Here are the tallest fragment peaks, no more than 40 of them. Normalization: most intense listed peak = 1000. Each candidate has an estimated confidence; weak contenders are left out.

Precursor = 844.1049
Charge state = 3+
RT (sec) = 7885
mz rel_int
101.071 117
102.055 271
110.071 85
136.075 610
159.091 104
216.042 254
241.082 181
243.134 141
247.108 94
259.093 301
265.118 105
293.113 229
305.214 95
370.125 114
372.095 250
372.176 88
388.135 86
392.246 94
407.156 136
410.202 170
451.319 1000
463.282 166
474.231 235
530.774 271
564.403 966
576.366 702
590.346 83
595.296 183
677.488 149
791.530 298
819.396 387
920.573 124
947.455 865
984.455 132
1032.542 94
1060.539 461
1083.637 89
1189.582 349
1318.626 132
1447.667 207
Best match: [TMTpro]-SAIY[Phospho]QLEEEYENLLK[TMTpro] (confidence 0.99)
PTMs: a TMTpro tag on the N-terminus, phosphorylation on Y4 and a TMTpro tag on K15 | Elemental formula: C99[13C]14H179N20[15N]4O38P | Calculated mass: 2529.2901 Da | Mass error: +1.1 ppm | Explained intensity: 87% | Backbone bonds with an ion: 14 of 14 | Protein: Desmoplakin (DSP, P15924)
Peak identities:
Imm-Q	101.07
Imm-E	102.06
Imm-Y	136.08
Imm-Y(ph)	216.04
int EE-H2O	241.08
int LE	243.13
int EE	259.09
int EY-CO	265.12
int EY	293.11
cleaved tag	305.21
int EEE-H2O	370.13
int Y[Phospho]Q	372.10
int LEE	372.18
int EEE	388.14
b1	392.25
int YEN	407.16
y1	451.32
b2	463.28
y2	564.40
b3	576.37
y3	677.49
y4	791.53
b4	819.40
y5	920.57
b5	947.46
a6	1032.54
b6	1060.54
y6	1083.64
b7	1189.58
b8	1318.63
b9	1447.67

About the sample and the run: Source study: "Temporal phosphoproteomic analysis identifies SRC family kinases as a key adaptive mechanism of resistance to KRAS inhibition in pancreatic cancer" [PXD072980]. Organism: Homo sapiens. The sample: material: pancreatic cancer cells. Digest: trypsin. Fragmentation was carried out by HCD, with Orbitrap Exploris 480 as the instrument.